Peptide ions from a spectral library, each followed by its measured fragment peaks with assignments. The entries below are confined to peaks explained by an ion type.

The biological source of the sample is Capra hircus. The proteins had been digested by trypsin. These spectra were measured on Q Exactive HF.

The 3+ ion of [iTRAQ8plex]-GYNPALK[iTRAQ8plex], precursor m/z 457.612
639.34  1.000 b3
362.23  0.493 b1
451.32  0.388 y1
136.08  0.327 Y immonium
525.30  0.323 b2
564.40  0.283 y2
141.10  0.212 int PA-CO
497.30  0.191 a2
169.10  0.110 int PA
611.34  0.072 a3
635.43  0.067 y3
305.21  0.065 cleaved tag
278.11  0.050 int YN
732.49  0.029 y4
736.39  0.028 b4
807.43  0.021 b5
779.43  0.020 a5
Probability: 0.99

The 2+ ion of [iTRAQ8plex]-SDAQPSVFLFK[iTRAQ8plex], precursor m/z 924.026
507.27  1.000 b2
706.36  0.999 b4
578.31  0.434 b3
451.32  0.366 y1
678.37  0.261 a4
989.52  0.210 b7
598.38  0.199 y2
392.24  0.189 b1
872.44  0.173 b6-H2O
890.45  0.164 b6
1136.59  0.146 b8
1141.69  0.137 y7
305.21  0.136 cleaved tag
858.53  0.123 y4
688.35  0.122 b4-H2O
266.15  0.113 int PSV-H2O
284.16  0.113 int PSV
489.26  0.105 b2-H2O
431.23  0.102 int PSVF
550.31  0.083 a3
185.09  0.082 int PS
711.47  0.081 y3
167.08  0.074 int PS-H2O
971.52  0.072 b7-H2O
Probability: 0.99

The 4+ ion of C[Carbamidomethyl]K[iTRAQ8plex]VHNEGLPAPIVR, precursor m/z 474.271
484.32  1.000 y4
110.07  0.582 H immonium
565.29  0.439 b7²⁺
141.10  0.408 int PA-CO
175.12  0.381 y1
242.67  0.366 y4²⁺
652.42  0.329 y6
183.15  0.271 int LP-CO
387.27  0.228 y3
472.26  0.225 b5²⁺
555.36  0.215 y5
692.40  0.209 b3
211.14  0.206 int LP
169.10  0.202 int PA
274.19  0.191 y2
593.34  0.165 b2
257.16  0.148 y2-NH3
415.23  0.148 b4²⁺
536.78  0.142 b6²⁺
467.30  0.133 y4-NH3
576.31  0.110 b2-NH3
252.11  0.105 int HN
556.78  0.102 b7-NH3²⁺
283.10  0.102 int NEG-H2O
301.11  0.100 int NEG
438.17  0.097 int HNEG
244.09  0.082 int NE
621.83  0.077 b8²⁺
133.04  0.074 a1
463.74  0.074 b5-NH3²⁺
Probability: 0.99